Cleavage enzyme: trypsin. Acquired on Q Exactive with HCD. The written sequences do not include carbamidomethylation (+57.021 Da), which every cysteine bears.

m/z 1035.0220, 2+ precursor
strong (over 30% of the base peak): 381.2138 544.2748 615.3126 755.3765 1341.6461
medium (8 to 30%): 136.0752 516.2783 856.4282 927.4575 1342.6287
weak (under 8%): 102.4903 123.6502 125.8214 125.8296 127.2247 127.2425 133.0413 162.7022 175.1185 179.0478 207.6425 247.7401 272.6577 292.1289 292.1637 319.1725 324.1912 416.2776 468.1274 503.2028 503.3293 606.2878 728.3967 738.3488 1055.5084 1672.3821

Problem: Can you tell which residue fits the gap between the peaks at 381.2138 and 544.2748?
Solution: The match is tyrosine (Y): gap 163.0610, residue mass 163.0633.

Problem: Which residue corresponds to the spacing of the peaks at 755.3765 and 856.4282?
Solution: Observed difference: 101.0517. Matching residue: threonine (T). Residue mass: 101.0477.

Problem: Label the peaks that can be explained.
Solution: immonium Y 136.08, y1 175.12, internal-GYA 292.13, y3 319.17, b3 324.19, b4 381.21, a5 516.28, b5 544.27, b6 615.31, b7 728.40, y8-17 738.35, y8 755.38, y9 856.43, y10 927.46, y14 1341.65

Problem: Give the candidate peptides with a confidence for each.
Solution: (pyro)-QIVGYAIGTQQATPGPANSGR (99%)

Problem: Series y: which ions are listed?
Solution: y1, y3, y8, y9, y10 and y14.